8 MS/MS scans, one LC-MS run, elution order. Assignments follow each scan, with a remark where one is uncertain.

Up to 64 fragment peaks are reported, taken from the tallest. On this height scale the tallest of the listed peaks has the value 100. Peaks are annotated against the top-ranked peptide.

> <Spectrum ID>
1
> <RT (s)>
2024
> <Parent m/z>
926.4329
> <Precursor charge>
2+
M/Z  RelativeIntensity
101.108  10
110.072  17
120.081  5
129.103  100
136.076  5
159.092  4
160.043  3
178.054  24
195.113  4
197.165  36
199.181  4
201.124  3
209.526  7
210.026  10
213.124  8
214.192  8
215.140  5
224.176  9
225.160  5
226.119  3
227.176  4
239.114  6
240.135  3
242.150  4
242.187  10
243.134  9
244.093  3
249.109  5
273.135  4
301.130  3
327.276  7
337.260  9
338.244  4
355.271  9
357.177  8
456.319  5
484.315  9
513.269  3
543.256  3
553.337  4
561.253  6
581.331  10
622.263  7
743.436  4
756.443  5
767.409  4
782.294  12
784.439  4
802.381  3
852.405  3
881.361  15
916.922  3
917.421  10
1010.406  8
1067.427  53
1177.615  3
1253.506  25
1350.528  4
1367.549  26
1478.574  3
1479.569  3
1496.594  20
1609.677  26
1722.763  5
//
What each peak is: y2 +TE = 249.109 | y5 +RGC(+57.02) = 622.263 | y6 +C(+57.02) = 782.294 | y7 +V = 881.361 | y8 +E = 1010.406 | y9 +G = 1067.427 | y10 +W = 1253.506 | y11 +N = 1367.549 | y12 +E = 1496.594 | y13 +L = 1609.677 | y14 +I = 1722.763 | b2 +KI = 242.187 | b3 +L = 355.271 | b4 +E = 484.315 | b6 +NW = 784.439 | b14++ = 852.405 | y11-NH3 = 1350.528 | y12-H2O = 1478.574 | y12-NH3 = 1479.569 | b2-H2O = 224.176 | b2-NH3 = 225.160 | b3-H2O = 337.260 | b3-NH3 = 338.244 | b5-NH3 = 581.331 | b6-NH3 = 767.409 | a1 = 101.108 | a2 = 214.192 | a3 = 327.276 | a4 = 456.319 | a6 = 756.443 | precursor-H2O++ = 916.922 | precursor-NH3++ = 917.421 | int. IL-CO = 199.181 | int. LE-CO = 215.140 | int. IL = 227.176 | int. LE = 243.134 | int. EN = 244.093 | int. NW-CO = 273.135 | int. NW = 301.130 | int. LEN = 357.177 | int. LENW = 543.256 | imm(W) = 159.092
Suggested sequence: KILENWGEVC(+57.02)RGC(+57.02)TE with an M+1 precursor [99%]
Formula: C77H123N23O26S2
Precursor neutral mass: 1850.851 Da (M+1 peak)

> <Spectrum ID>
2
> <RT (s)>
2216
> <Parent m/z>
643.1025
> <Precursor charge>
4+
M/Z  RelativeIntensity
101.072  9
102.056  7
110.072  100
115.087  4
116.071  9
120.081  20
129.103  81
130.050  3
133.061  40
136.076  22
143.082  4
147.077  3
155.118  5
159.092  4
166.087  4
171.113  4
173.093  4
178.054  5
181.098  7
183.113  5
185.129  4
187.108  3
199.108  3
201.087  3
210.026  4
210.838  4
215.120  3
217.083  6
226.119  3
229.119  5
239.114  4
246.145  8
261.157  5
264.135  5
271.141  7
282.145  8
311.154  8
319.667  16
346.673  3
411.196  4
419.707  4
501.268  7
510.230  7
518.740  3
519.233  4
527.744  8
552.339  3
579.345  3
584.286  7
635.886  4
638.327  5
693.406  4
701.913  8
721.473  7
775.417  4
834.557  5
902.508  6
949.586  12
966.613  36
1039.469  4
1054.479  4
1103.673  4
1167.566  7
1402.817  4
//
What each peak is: y1 +N = 133.061 | y2 +L = 246.145 | y9 = 966.613 | y10 +H = 1103.673 | y10++ = 552.339 | y13 +PTT = 1402.817 | y13++ = 701.913 | b5 = 501.268 | b6 +H = 638.327 | b6++ = 319.667 | b8++ +AE = 419.707 | b10 +SE = 1054.479 | b10++ = 527.744 | b11 +L = 1167.566 | b11++ = 584.286 | b22+++ = 775.417 | y2-NH3 = 229.119 | y9-NH3 = 949.586 | y13-NH3++ = 693.406 | b2-NH3 = 183.113 | b6-NH3++ = 311.154 | b7-NH3++ = 346.673 | b8-NH3++ = 411.196 | b10-H2O++ = 518.740 | b10-NH3++ = 519.233 | int. AA-CO = 115.087 | int. AA = 143.082 | int. LG = 171.113 | int. AT = 173.093 | int. PT-H2O = 181.098 | int. LA = 185.129 | int. PT = 199.108 | int. AE = 201.087 | int. ES = 217.083 | int. TH = 239.114 | imm(E) = 102.056 | imm(H) = 110.072
Suggested sequence: KAATEHAESELPTTHPIRLGLALN [90%]
Formula: C112H185N33O36
Precursor error: +5.8 ppm
Precursor neutral mass: 2568.381 Da

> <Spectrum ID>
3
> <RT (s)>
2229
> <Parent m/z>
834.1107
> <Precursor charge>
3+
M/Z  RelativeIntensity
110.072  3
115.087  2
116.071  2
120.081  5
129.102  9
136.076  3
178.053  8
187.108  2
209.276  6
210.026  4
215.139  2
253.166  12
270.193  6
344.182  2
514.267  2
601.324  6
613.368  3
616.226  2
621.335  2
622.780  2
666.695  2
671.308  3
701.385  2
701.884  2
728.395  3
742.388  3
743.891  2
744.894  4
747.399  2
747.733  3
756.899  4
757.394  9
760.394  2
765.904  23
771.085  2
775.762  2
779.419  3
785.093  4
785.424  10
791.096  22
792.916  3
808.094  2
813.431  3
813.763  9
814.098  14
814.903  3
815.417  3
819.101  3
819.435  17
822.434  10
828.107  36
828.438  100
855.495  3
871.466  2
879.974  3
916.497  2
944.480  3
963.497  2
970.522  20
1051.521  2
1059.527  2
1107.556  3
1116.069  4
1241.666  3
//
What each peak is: y7 = 760.394 | y8 +R = 916.497 | y10++ +RE = 601.324 | y13++ +ISE = 765.904 | y16++ +LED = 944.480 | y18++ +TE = 1059.527 | y19++ +I = 1116.069 | b2 +IR = 270.193 | b5 +ITE = 613.368 | b7 +LE = 855.495 | b8 +D = 970.522 | b12++ = 728.395 | b13++ +E = 792.916 | y7-H2O = 742.388 | y9-H2O++ = 514.267 | y13-H2O++ = 756.899 | y13-NH3++ = 757.394 | y14-NH3++ = 814.903 | y19-NH3++ = 1107.556 | b2-NH3 = 253.166 | precursor-H2O+++ = 828.107 | precursor-NH3+++ = 828.438 | int. IT = 215.139 | int. ITE = 344.182
Suggested sequence: IRITELEDISERERTRAGNLE [90%]
Formula: C103H178N34O38
Precursor error: +2.5 ppm
Precursor neutral mass: 2499.310 Da

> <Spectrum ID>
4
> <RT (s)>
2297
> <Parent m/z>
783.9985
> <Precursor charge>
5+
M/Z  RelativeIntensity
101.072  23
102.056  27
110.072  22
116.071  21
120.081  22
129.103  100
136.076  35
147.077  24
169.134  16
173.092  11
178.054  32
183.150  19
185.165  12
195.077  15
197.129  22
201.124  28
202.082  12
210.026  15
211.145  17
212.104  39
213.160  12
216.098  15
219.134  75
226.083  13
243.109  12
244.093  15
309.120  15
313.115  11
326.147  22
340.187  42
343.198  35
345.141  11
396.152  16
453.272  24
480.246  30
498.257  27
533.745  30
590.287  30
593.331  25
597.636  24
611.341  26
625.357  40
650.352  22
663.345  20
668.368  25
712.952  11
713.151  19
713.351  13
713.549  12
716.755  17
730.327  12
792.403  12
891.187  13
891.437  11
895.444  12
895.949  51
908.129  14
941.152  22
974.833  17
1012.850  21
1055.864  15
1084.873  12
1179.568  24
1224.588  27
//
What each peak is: y2 +LS = 219.134 | b6 = 730.327 | b9++ +HAQ = 533.745 | b10 +I = 1179.568 | b10++ = 590.287 | b16++ = 895.949 | b16+++ = 597.636 | b24+++ = 908.129 | b25+++ +V = 941.152 | b26+++ +T = 974.833 | b27+++ +N = 1012.850 | b28+++ +E = 1055.864 | b29+++ +S = 1084.873 | y2-H2O = 201.124 | b3-NH3 = 340.187 | int. TNE = 345.141 | imm(Q) = 101.072 | imm(E) = 102.056 | imm(H) = 110.072 | imm(Y) = 136.076
Suggested sequence: KDLEEDHAQIPIKTGDPVVSYRETVTNESNQTVLS with an M+3 precursor [85%]; else something else [15%]
Formula: C167H270N46O62
Precursor neutral mass: 3914.956 Da (M+3 peak)

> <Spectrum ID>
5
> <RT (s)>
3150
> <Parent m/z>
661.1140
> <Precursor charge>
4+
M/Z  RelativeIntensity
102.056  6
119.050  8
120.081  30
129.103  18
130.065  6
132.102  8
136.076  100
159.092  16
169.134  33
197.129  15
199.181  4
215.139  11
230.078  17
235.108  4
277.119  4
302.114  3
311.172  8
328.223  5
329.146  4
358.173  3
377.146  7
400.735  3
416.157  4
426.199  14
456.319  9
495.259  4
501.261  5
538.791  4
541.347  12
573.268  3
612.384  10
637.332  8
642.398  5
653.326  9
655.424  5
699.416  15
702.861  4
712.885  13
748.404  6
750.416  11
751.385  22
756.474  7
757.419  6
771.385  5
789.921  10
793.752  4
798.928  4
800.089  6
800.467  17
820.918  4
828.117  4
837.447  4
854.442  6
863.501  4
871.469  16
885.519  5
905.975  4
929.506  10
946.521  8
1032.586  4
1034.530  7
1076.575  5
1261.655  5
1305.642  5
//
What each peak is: y1 +L = 132.102 | y8 = 946.521 | b12++ = 712.885 | b13++ +A = 748.404 | b14++ +T = 798.928 | b16++ +VD = 905.975 | b22+++ = 837.447 | y3-H2O = 328.223 | b14-H2O++ = 789.921 | imm(E) = 102.056
Suggested sequence: KARNRLQAELEDATVDLERSTLL [90%]
Formula: C111H193N35O39
Precursor error: +2.8 ppm
Precursor neutral mass: 2640.427 Da

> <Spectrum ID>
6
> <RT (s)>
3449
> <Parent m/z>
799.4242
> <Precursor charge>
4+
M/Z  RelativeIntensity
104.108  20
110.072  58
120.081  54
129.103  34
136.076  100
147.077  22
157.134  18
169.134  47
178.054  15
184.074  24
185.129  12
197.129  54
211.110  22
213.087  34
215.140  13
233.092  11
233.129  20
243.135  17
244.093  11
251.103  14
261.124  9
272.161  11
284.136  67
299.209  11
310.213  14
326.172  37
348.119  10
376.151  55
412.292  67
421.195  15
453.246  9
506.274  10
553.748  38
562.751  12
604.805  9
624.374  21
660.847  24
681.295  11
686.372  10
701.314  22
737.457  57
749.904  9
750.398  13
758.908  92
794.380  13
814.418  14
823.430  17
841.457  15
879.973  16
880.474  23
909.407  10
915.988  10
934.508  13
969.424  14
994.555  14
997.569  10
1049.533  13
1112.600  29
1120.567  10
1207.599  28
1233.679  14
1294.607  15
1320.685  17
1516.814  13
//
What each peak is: y1 +Q = 147.077 | y2 +H = 284.136 | y3 +H = 421.195 | y7 = 934.508 | y8 +D = 1049.533 | y9 +A = 1120.567 | y10 +S = 1207.599 | y11 +I = 1320.685 | y11++ = 660.847 | y13 +PV = 1516.814 | y13++ = 758.908 | y13+++ = 506.274 | y14++ +E = 823.430 | y15++ +L = 879.973 | b3 +KAV = 299.209 | b4 +L = 412.292 | b6 +PD = 624.374 | b7 +L = 737.457 | b9 +PY = 997.569 | b10 +D = 1112.600 | y13-H2O++ = 749.904 | y13-NH3++ = 750.398 | y14-H2O++ = 814.418 | int. AL-CO = 157.134 | int. PV-CO = 169.134 | int. AL = 185.129 | int. PV = 197.129 | int. PD = 213.087 | int. LE-CO = 215.140 | int. YS-H2O = 233.092 | int. PY-CO = 233.129 | int. LE = 243.135 | int. YS = 251.103 | int. PY = 261.124 | int. SAL = 272.161 | int. VLP = 310.213 | int. LPD = 326.172 | int. PYD = 376.151 | int. PDLPYD = 701.314 | imm(H) = 110.072 | imm(Y) = 136.076 | y15++ 13C = 880.474
Suggested sequence: KAVLPDLPYDYSALEPVISADIMRLHHQ with an M+3 precursor [99%]
Formula: C145H227N37O42S
Precursor neutral mass: 3193.668 Da (M+3 peak)

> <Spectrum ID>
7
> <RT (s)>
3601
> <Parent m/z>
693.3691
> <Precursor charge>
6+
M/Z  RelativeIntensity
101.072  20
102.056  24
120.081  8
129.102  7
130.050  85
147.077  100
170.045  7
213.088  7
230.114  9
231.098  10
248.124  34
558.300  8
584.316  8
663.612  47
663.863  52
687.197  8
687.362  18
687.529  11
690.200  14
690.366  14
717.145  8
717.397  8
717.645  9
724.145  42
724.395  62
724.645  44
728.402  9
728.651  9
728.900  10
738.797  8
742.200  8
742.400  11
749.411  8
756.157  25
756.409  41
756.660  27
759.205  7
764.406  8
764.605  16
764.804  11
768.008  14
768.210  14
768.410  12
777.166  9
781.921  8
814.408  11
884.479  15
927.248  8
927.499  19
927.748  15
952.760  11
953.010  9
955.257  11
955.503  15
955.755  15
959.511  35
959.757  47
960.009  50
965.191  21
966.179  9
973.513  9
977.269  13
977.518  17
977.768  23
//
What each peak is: y1 +Q = 147.077 | y2 +T = 248.124 | b5 = 558.300 | b23+++ = 884.479 | b25+++ +LE = 965.191 | y1-NH3 = 130.050 | y2-H2O = 230.114 | y2-NH3 = 231.098 | precursor-NH3^6 = 690.200 | imm(Q) = 101.072 | imm(E) = 102.056 | precursor-NH3^6 13C = 690.366
Suggested sequence: KRASDAEAEVQALTRRIRLIEEDLEQTEGRLQEATQ with an M+2 precursor [60%]; else something else [40%]
Precursor neutral mass: 4154.171 Da (M+2 peak)

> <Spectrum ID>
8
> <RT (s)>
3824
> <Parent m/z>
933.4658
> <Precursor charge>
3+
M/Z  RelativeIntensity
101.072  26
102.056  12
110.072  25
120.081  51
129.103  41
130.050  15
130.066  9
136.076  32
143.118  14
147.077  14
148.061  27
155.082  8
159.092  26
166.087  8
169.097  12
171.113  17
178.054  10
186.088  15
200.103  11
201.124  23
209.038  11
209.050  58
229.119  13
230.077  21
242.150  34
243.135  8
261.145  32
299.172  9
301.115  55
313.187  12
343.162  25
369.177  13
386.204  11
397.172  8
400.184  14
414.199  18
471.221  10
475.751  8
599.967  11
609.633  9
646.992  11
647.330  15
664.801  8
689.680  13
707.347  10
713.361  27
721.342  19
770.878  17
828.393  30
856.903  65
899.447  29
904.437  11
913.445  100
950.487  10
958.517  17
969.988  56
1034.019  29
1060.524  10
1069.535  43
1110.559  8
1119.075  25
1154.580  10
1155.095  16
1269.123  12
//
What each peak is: y1 +E = 148.061 | y2 +L = 261.145 | b8 = 950.487 | b8++ = 475.751 | b11++ +MC(+57.02)S = 664.801 | b12++ +I = 721.342 | b13++ +V = 770.878 | b14++ +D = 828.393 | b15++ +G = 856.903 | b16++ +I = 913.445 | b17++ +L = 969.988 | b18++ +Q = 1034.019 | b19++ +A = 1069.535 | b20++ +V = 1119.075 | b21++ +A = 1154.580 | b23++ +ND = 1269.123 | y1-H2O = 130.050 | y2-H2O = 243.135 | b16-H2O++ = 904.437 | b19-H2O++ = 1060.524 | b20-NH3++ = 1110.559 | int. GI-CO = 143.118 | int. GI = 171.113 | int. AN = 186.088 | int. QA = 200.103 | int. SI = 201.124 | int. DL = 229.119 | int. ND = 230.077 | int. LQ = 242.150 | int. QAV = 299.172 | int. AND = 301.115 | int. LQA = 313.187 | int. NDL = 343.162 | int. VAND = 400.184 | int. ANDL = 414.199 | imm(Q) = 101.072 | imm(E) = 102.056 | imm(H) = 110.072
Suggested sequence: KQRQNSAHMC(+57.02)SIVDGILQAVANDLE with an M+1 precursor [99%]
Formula: C115H193N37O40S2
Precursor neutral mass: 2797.376 Da (M+1 peak)

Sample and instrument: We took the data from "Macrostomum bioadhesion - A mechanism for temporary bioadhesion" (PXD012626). Sample origin: Macrostomum lignano. Recorded for this sample: strain: DV1; material: tail tissue; extract: deglycosylated. The protease used was Lys-N. Fragmentation was carried out by HCD, with Q Exactive as the instrument.